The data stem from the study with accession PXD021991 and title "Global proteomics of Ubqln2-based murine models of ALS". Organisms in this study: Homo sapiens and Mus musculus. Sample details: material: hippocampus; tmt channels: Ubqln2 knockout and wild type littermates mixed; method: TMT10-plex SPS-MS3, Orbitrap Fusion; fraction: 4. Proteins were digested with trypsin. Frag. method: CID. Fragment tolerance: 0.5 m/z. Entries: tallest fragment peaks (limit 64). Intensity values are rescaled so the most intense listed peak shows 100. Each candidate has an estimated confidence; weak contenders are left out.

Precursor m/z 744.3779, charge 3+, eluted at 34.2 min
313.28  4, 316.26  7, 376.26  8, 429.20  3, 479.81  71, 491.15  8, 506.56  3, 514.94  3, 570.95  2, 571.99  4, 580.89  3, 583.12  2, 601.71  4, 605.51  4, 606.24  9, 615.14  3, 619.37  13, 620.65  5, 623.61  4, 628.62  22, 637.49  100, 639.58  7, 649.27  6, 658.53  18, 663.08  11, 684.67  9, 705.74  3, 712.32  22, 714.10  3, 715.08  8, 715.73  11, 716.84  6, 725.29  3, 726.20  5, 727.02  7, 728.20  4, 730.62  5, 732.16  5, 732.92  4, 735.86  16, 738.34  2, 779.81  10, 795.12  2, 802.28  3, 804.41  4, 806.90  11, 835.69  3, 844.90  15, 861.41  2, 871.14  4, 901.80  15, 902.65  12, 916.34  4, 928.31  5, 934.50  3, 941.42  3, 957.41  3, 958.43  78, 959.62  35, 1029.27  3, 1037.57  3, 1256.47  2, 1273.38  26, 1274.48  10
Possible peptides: {"DEALDEENK[+229.1629]PGGQQDK[+229.1629]": "99%"}
Calculated mass: 2230.1119 Da; Mass error: -0.0 ppm; Explained intensity: 72%; Bonds covered: 13 of 15; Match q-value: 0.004; Source protein: Microtubule-associated protein 1A (Map1a, Q9QYR6); Protein positions: 1376-1391; Taxon: Mus musculus
Assignments: 637.49 = b9(2+), 958.43 = y7, 479.81 = y7(2+), 959.62 = y7 iso1, 1273.38 = b9, 628.62 = b9-H2O(2+) or b9-NH3(2+), 658.53 = y8(2+), 844.90 = y11(2+), 901.80 = y12(2+), 619.37 = y3, 806.90 = b13(2+), 663.08 = y14(3+), 715.73 = y9(2+), 779.81 = y10(2+), 1274.48 = b9 iso1, 376.26 = y1, 491.15 = y2, 316.26 = b3, 928.31 = b15(2+), 916.34 = b8, 871.14 = b14(2+), 804.41 = y5, 429.20 = b4, 941.42 = y7-NH3, 802.28 = b7, 861.41 = y6